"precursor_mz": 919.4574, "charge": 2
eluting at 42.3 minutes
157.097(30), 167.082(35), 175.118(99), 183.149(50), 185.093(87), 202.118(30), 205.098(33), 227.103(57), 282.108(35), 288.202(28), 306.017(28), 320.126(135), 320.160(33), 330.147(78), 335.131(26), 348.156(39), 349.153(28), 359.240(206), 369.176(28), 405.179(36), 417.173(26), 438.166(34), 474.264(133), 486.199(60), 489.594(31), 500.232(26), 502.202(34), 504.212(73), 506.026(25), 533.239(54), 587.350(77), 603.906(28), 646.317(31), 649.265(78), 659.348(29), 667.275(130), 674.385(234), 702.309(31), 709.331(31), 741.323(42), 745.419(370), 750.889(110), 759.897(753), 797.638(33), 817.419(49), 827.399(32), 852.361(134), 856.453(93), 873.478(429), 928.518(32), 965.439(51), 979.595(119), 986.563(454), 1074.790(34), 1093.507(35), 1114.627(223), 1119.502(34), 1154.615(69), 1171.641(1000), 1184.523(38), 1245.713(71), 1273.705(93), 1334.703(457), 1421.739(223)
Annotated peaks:
m/z 1171.641: y11
m/z 759.897: y14 2+
m/z 1334.703: y12
m/z 986.563: y9
m/z 873.478: y8
m/z 745.419: y7
m/z 674.385: y6
m/z 1421.739: y13
m/z 1114.627: y10
m/z 359.240: y3
m/z 320.126: b3
m/z 852.361: b8
m/z 474.264: y4
m/z 667.275: b6
m/z 750.889: y14-H2O 2+
m/z 175.118: y1
m/z 856.453: y8-NH3
m/z 185.093: int PS
m/z 330.147: int PSY-H2O
m/z 649.265: b6-H2O
m/z 587.350: y5
m/z 504.212: b5
m/z 1154.615: y11-NH3
m/z 486.199: b5-H2O
m/z 533.239: int PSYGQ
m/z 965.439: b9
m/z 817.419: y15 2+
m/z 348.156: int PSY
m/z 405.179: int PSYG
m/z 167.082: int PS-H2O
m/z 1093.507: b10
m/z 205.098: b2
m/z 646.317: int PSYGQL
m/z 157.097: int PS-CO
m/z 659.348: y12-NH3 2+
m/z 288.202: y2
m/z 349.153: int YGQ
m/z 417.173: b4
Top candidate: FGDPSYGQLQASLDALR (high, 99%)
Formula: C81H124N22O27
Monoisotopic mass: 1836.9006 Da
Precursor error: -0.2 ppm
Backbone bonds with an ion: 15 of 16
Neutral mass: 1836.900 Da

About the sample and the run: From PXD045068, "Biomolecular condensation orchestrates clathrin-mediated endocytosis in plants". The origin of the sample is Arabidopsis thaliana. Proteins were subjected to digestion with trypsin. MS used: Q Exactive.